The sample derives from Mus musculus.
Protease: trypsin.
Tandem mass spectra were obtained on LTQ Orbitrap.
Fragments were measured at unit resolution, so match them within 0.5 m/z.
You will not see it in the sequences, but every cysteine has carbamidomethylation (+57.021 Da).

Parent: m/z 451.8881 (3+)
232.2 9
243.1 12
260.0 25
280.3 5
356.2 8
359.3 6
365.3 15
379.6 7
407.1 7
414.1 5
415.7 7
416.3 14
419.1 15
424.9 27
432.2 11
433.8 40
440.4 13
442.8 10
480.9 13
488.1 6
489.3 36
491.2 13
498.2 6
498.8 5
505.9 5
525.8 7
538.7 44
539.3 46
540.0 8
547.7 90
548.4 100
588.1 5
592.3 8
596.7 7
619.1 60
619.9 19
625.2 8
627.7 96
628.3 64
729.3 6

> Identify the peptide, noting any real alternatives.
1) VCVEHHTFYR(+6) | 0.99

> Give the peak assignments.
627.7	y9++
547.7	y8++
433.8	y6++
424.9	y6-H2O++
260.0	b2
365.3	y5++
419.1	y9+++
491.2	y3
432.2	b7++
232.2	a2
625.2	b5
356.2	y5-H2O++
592.3	y4
498.2	y7++
488.1	b4
729.3	y5
359.3	b3
505.9	b8++